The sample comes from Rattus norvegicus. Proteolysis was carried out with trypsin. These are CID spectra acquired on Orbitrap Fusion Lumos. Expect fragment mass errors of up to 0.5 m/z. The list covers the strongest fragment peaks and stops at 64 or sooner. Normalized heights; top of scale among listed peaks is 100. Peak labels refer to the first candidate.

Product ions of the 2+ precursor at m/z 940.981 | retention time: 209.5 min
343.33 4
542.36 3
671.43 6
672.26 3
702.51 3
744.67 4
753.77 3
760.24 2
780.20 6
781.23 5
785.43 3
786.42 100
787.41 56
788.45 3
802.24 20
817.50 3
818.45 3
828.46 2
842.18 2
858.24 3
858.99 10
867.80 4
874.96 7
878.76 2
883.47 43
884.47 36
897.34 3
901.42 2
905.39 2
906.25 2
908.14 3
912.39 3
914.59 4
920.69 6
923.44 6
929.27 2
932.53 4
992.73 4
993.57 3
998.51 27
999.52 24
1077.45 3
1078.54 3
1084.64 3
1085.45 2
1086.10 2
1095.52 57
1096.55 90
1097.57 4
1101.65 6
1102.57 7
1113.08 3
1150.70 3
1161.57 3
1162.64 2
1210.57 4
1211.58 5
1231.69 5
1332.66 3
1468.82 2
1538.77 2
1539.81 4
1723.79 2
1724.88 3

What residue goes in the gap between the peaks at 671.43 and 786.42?
The distance between the peaks is 114.99, which fits the residue mass of aspartate (D), 115.03.

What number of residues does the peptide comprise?
The peptide has 14 residues.

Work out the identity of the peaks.
| m/z | ion |
|---|---|
| 1095.52 | y9+ |
| 1210.57 | y10+ |
| 1538.77 | y13+ |
| 343.33 | b1+ |
| 542.36 | b3+ |
| 671.43 | b4+ |
| 786.42 | b5+ |
| 1161.57 | b8+ |
| 802.24 | b12++ |
| 1077.45 | y9-H2O+ |
| 1078.54 | y9-NH3+ |
| 883.47 | y7+ or b6+ |
| 998.51 | y8+ or b7+ |
| 672.26 | b4+ iso1 |
| 787.41 | b5+ iso1 |
| 1162.64 | b8+ iso1 |

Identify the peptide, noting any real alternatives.
(tmt)-LAQEDPDYGLRDLF
Estimated probability: 0.99

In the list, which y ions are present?
y9, y10 and y13.